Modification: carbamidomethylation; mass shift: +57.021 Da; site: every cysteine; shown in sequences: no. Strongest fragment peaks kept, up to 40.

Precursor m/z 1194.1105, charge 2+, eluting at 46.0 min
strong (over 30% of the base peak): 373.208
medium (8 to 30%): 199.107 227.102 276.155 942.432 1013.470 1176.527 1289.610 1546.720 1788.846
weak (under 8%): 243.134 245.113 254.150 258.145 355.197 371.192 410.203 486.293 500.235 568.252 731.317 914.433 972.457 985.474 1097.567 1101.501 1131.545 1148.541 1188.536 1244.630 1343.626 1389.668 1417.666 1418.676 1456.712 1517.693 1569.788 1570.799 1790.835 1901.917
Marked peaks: 373.208 (y3), 227.102 (internal PE), 1176.527 (b11), 199.107 (internal PE-CO), 1546.720 (b14), 276.155 (y2), 942.432 (b9), 1289.610 (b12), 1788.846 (b16), 1013.470 (b10), 258.145 (y2-H2O), 254.150 (b3-H2O), 486.293 (y4), 985.474 (a10), 1418.676 (b13 iso1), 1901.917 (b17), 243.134 (internal EL), 371.192 (internal LQE), 731.317 (internal PDFHAY), 1417.666 (b13), 1148.541 (a11), 355.197 (y3-H2O), 568.252 (internal PDFHA), 914.433 (a9), 500.235 (internal QELE)
Putative peptide: GTLSSPDFHAYLQELELIPEK
Confidence in the match: 0.99
Modifications: none | Share of listed intensity explained: 79% | Bonds covered: 10 of 20 | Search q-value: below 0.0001 | From protein: Glutamine--fructose-6-phosphate aminotransferase [isomerizing] (glmS, A5FLQ7) | Location: 431-451 | Taxon: Flavobacterium johnsoniae | Precursor neutral mass: 2386.206 Da | Residues the ladder does not order: G1-H9, L15-E16, E20-K21

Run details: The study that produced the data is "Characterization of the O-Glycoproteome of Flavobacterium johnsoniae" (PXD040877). The sample originates from Flavobacterium johnsoniae UW101. The sample: strain: UW101; extract: SDS-PAGE gel bands, trypsin digest. Proteolytic enzyme: trypsin. Tandem mass spectra were obtained on Orbitrap Fusion Lumos.